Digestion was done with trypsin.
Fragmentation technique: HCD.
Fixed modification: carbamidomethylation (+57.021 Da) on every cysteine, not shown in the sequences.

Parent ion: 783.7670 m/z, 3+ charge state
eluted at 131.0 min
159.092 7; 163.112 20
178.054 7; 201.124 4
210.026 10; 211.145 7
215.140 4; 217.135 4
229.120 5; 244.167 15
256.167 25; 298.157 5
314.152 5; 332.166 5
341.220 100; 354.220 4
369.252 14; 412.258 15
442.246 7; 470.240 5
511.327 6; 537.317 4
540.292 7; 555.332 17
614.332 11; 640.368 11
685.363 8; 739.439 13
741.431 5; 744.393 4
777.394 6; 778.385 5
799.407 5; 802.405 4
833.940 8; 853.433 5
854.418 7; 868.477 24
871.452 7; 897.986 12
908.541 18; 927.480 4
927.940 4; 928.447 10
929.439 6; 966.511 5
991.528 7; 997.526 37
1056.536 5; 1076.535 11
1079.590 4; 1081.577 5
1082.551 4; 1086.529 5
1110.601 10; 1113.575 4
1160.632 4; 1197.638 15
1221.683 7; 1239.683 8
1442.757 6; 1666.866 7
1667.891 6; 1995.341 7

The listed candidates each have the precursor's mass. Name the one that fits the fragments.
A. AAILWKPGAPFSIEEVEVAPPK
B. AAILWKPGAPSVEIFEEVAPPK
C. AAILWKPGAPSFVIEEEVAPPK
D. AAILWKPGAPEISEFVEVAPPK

A (AAILWKPGAPFSIEEVEVAPPK).

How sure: 99%
Peak identities: 341.22 [y3] | 997.53 [y9] | 256.17 [b3] | 868.48 [y8] | 908.54 [b9] | 555.33 [b5] | 244.17 [y2] | 412.26 [y4] | 1197.64 [y11] | 369.25 [b4] | 739.44 [y7] | 897.99 [y17(2+)] | 640.37 [y6] | 1110.60 [y10] | 833.94 [y16(2+)] | 1239.68 [b12] | 159.09 [imm W] | 1666.87 [y16] | 1221.68 [b12-H2O] | 511.33 [y5] | 229.12 [internal-EV] | 470.24 [internal-PGAPF] | 201.12 [internal-SI] | 537.32 [b5-H2O]